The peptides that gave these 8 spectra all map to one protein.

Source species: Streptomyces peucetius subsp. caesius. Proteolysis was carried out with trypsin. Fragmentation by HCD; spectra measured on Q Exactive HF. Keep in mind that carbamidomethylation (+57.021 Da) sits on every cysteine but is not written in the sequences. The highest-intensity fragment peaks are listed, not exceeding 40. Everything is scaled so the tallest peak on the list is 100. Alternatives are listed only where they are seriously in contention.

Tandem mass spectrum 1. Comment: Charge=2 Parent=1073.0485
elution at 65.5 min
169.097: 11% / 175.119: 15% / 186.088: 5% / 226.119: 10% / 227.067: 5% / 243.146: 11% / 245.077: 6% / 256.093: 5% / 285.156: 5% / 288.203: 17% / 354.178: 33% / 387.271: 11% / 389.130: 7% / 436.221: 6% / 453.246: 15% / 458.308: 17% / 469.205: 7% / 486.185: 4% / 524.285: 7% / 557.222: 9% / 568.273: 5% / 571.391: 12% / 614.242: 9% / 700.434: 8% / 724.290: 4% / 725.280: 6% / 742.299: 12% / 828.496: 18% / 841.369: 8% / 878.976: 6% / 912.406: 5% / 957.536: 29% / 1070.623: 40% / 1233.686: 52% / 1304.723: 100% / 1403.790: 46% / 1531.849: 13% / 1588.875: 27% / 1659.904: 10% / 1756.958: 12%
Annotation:
y1	175.119
y2	288.203
y3	387.271
y4	458.308
y5	571.391
y6	700.434
y7	828.496
y8	957.536
y9	1070.623
y10	1233.686
y11	1304.723
y12	1403.790
y13	1531.849
y14	1588.875
y15	1659.904
y16	1756.958
y16++	878.976
b4	389.130
b5	486.185
b6	557.222
b7	614.242
b8	742.299
b9	841.369
b10	912.406
b3-H2O	256.093
b8-H2O	724.290
b8-NH3	725.280
internal PA	169.097
internal GQ	186.088
internal PAG	226.119
internal ED-H2O	227.067
internal ED	245.077
internal GQV	285.156
internal PAGQ	354.178
internal PAGQV	453.246
internal PAGQVA	524.285
Top hit: GSEDPAGQVAYLEQEIAVLR
Probability correct: 99%
Competing matches: n/a

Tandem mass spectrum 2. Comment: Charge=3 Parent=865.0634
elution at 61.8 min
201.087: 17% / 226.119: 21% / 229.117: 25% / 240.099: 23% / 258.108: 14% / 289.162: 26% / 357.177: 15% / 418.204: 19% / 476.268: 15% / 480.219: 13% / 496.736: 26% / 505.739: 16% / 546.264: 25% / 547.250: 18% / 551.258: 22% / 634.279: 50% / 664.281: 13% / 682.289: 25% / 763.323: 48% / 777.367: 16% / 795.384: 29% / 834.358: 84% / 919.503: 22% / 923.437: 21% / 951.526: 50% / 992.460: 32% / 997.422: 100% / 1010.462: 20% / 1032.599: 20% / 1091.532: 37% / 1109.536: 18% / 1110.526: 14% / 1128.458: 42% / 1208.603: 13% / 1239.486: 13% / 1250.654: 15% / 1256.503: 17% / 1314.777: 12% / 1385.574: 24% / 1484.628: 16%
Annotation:
y2	289.162
y3	418.204
y4	547.250
y5	634.279
y6	763.323
y7	834.358
y8	997.422
y9	1128.458
y11	1385.574
y12	1484.628
b2	201.087
b5	480.219
b6	551.258
b7	682.289
b8	795.384
b9	923.437
b10	1010.462
b10++	505.739
b11	1109.536
b12	1208.603
y10-NH3	1239.486
b7-H2O	664.281
b8-H2O	777.367
b10-H2O	992.460
b10-H2O++	496.736
b11-H2O	1091.532
b11-H2O++	546.264
internal VE	229.117
internal EQ-H2O	240.099
internal EQ	258.108
internal VEQ	357.177
Top hit: EAAAHAMIQSVVEQMYAESEENR
Probability correct: 99%
Competing matches: n/a

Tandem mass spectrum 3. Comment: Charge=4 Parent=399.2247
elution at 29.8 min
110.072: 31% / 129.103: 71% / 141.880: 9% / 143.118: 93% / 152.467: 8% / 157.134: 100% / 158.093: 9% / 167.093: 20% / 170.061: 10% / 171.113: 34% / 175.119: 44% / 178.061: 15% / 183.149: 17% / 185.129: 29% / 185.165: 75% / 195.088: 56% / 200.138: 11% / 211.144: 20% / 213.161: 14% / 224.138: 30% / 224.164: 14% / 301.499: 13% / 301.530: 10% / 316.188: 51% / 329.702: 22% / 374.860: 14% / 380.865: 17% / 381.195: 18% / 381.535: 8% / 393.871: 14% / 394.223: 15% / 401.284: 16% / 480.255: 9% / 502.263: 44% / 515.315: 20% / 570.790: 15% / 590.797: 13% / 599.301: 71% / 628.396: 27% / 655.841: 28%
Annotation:
y1	175.119
y5++	329.702
y6++	394.223
y7+++	301.499
y8++	502.263
y9++	570.790
y9+++	380.865
y10++	599.301
y11++	655.841
b2	185.129
y1-NH3	158.093
y10-NH3++	590.797
a2	157.134
imm(H)	110.072
Top hit: ALVIGHTDEERVVR
Probability correct: 99%
Competing matches: n/a

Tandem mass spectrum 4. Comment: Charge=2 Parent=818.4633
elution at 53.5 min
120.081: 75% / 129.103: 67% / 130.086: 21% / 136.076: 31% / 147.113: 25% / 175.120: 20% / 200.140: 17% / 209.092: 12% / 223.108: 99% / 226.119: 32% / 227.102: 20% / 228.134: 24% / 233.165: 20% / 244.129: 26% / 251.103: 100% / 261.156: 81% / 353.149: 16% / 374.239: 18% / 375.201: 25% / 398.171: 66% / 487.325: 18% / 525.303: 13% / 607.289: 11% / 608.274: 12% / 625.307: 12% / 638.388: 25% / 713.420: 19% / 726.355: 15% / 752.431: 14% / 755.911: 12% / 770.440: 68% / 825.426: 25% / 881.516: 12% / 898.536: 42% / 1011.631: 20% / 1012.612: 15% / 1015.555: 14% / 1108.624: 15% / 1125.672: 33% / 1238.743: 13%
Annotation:
y1	147.113
y2	261.156
y3	374.239
y4	487.325
y6	713.420
y7	770.440
y8	898.536
y9	1011.631
y10	1125.672
y11	1238.743
b2	251.103
b3	398.171
b5	625.307
y1-H2O	129.103
y1-NH3	130.086
y2-NH3	244.129
y7-H2O	752.431
y8-NH3	881.516
y10-NH3	1108.624
b5-H2O	607.289
b5-NH3	608.274
a2	223.108
internal LN-CO	200.140
internal PE-H2O	209.092
internal PE	227.102
internal LN	228.134
internal FLN	375.201
imm(F)	120.081
imm(Y)	136.076
Top hit: SYFLNIKGPELLNK
Probability correct: 99%
Competing matches: n/a

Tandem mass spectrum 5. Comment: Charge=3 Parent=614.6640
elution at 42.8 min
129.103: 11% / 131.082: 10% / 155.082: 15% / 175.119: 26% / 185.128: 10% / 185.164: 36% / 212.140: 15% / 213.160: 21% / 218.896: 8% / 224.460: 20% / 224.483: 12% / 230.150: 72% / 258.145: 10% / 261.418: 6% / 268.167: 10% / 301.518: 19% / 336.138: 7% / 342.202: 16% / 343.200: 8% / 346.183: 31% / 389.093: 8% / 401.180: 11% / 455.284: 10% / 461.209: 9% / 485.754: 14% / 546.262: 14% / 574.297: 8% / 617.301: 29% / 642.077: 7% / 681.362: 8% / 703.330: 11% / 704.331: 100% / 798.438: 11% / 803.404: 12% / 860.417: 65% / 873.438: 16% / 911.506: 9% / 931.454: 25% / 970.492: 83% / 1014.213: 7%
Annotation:
y1	175.119
y4	546.262
y5	617.301
y6	704.331
y7	803.404
y8	860.417
y9	931.454
b2	213.160
b3	342.202
b4	455.284
b7	798.438
b8	911.506
y3-NH3	401.180
a2	185.164
internal LA	185.128
internal VSA	258.145
Top hit: IVELQTNLAGVSAQNER
Probability correct: 99%
Competing matches: n/a

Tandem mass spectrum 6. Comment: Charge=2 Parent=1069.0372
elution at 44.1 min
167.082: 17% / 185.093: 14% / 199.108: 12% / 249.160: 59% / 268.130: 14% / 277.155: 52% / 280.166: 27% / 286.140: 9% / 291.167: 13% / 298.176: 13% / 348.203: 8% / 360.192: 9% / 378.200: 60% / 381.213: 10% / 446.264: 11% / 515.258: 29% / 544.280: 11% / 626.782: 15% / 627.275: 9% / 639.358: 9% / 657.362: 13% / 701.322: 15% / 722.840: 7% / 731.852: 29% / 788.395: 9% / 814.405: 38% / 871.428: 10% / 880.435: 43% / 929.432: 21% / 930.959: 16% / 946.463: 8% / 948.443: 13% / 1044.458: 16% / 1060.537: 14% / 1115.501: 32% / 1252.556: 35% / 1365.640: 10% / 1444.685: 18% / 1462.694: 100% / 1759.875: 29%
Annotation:
y3	291.167
y5	515.258
y7	701.322
y8	814.405
y9	929.432
y10	1044.458
y11	1115.501
y12	1252.556
y12++	626.782
y13	1365.640
y14	1462.694
y14++	731.852
y15++	788.395
y18++	930.959
b2	277.155
b3	378.200
b16	1759.875
b16++	880.435
y6-NH3	627.275
y14-H2O	1444.685
y14-H2O++	722.840
b3-H2O	360.192
b5-H2O	544.280
b6-H2O	657.362
b16-H2O++	871.428
a2	249.160
internal PS-H2O	167.082
internal PS	185.093
internal TP	199.108
internal TPS-H2O	268.130
internal PSL-H2O	280.166
internal TPS	286.140
internal PSL	298.176
internal PLH	348.203
Top hit: YLTPSLPLHADDLGEHSGSK
Probability correct: 99%
Competing matches: n/a

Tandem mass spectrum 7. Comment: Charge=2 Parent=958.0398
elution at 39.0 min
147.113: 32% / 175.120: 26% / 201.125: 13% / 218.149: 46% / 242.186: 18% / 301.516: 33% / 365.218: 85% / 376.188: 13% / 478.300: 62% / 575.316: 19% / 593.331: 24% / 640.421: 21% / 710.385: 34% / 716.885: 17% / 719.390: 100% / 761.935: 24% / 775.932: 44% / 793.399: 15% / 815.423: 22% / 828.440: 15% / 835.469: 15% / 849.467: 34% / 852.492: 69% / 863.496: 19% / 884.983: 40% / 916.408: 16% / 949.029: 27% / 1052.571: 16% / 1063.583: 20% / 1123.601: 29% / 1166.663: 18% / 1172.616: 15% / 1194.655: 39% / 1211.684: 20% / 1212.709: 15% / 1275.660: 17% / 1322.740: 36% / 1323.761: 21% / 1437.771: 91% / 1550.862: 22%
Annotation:
y1	147.113
y2	218.149
y3	365.218
y4	478.300
y5	593.331
y8	863.496
y10	1063.583
y12	1275.660
b2	242.186
b5	640.421
b7	852.492
b9	1052.571
b10	1123.601
b11	1194.655
b12	1322.740
b13	1437.771
b13++	719.390
b14	1550.862
b14++	775.932
b15++	849.467
b16++	884.983
y2-NH3	201.125
y5-H2O	575.316
y15-H2O++	828.440
b7-NH3	835.469
b13-H2O++	710.385
precursor-H2O++	949.029
internal DIF	376.188
Top hit: IKIERPDAEAAKDIFAK
Probability correct: 99%
Competing matches: n/a

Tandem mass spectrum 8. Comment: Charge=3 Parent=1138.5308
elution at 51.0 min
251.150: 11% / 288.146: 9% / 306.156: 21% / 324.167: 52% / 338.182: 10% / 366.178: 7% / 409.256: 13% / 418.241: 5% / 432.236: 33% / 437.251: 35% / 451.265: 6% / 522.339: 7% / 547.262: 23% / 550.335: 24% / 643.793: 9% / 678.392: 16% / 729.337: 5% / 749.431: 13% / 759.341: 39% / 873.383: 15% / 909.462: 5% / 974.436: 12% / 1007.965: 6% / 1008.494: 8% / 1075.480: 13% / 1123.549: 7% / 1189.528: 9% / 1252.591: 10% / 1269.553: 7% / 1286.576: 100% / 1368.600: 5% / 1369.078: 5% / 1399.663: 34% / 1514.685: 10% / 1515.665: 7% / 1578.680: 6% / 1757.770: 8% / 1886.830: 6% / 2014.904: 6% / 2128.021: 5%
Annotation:
y3	432.236
y4	547.262
y6	759.341
y7	873.383
y8	974.436
y9	1075.480
y10	1189.528
y11	1286.576
y11++	643.793
y13	1514.685
y15	1757.770
y16	1886.830
y23++	1368.600
b3	324.167
b4	437.251
b5	550.335
b6	678.392
b7	749.431
b8	909.462
b10	1123.549
b11	1252.591
b12	1399.663
b17	2014.904
b17++	1007.965
b18	2128.021
y11-NH3	1269.553
b3-H2O	306.156
a4	409.256
a5	522.339
internal HL	251.150
internal SHL	338.182
internal SHLL	451.265
Top hit: VSHLLQACVDEFKENEDLPNTTNPDDWAR
Probability correct: 99%
Competing matches: n/a

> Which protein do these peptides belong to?
AAA ATPase forming ring-shaped complexes (arc, A0ABY6I318).

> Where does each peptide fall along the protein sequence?
GSEDPAGQVAYLEQEIAVLR (17-36), IVELQTNLAGVSAQNER (53-69), ALVIGHTDEERVVR (171-184), SYFLNIKGPELLNK (305-318), IKIERPDAEAAKDIFAK (413-429), YLTPSLPLHADDLGEHSGSK (430-449), EAAAHAMIQSVVEQMYAESEENR (450-472), VSHLLQACVDEFKENEDLPNTTNPDDWAR (522-550).

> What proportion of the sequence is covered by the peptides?
Covered residues: 154/588 (26%).